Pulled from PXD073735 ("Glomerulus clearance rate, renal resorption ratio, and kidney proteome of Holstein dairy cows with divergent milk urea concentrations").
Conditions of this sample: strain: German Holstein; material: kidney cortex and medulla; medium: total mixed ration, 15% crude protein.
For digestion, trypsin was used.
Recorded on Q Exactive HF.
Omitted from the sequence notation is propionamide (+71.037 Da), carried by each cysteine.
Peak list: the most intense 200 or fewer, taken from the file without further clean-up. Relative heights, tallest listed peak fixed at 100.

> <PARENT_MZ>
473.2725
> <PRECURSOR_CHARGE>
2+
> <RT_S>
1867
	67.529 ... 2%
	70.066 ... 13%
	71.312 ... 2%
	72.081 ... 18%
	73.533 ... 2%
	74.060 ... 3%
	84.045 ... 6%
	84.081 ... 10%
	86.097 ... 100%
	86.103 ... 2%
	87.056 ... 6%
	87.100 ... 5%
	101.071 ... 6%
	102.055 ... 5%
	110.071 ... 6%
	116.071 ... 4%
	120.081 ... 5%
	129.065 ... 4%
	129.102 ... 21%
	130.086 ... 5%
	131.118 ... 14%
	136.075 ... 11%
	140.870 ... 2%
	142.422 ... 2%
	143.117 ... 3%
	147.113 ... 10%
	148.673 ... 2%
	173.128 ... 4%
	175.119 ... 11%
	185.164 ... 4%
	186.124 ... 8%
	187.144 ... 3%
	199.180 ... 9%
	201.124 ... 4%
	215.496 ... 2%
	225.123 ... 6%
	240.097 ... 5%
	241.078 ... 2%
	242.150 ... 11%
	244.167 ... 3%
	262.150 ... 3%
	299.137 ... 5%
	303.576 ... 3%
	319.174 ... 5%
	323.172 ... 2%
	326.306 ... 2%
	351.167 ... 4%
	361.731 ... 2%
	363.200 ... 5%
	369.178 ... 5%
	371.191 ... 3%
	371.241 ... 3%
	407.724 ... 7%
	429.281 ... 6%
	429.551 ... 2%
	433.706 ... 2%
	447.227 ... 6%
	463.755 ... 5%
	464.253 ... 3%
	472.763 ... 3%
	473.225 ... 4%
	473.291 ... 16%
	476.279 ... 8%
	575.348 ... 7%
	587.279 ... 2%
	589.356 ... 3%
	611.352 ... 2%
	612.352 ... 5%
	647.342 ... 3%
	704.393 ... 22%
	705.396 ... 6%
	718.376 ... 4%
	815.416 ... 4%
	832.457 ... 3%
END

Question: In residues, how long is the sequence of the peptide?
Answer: Residues: 8.

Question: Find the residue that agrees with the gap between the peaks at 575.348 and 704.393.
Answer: With a residue mass of 129.043, glutamate (E) matches the gap of 129.045.

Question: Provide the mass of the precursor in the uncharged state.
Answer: Subtract 1.00728 from the m/z and multiply the result by 2: 944.530 Da.

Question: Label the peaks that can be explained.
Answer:
  175.12 y1+
  262.15 y2+
  363.20 y3+
  476.28 y4+
  575.35 y5+
  704.39 y6+
  832.46 y7+
  242.15 b2+
  371.19 b3+
  815.42 y7-NH3+
  407.72 y7-H2O++
  225.12 b2-NH3+
  72.08 imm. V
  74.06 imm. T
  84.05 imm. E-H2O
  86.10 imm. L/I
  101.07 imm. Q
  102.06 imm. E
  87.10 imm. L/I M+1
  705.40 y6+ M+1

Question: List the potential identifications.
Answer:
- LQEVLTSR | 0.99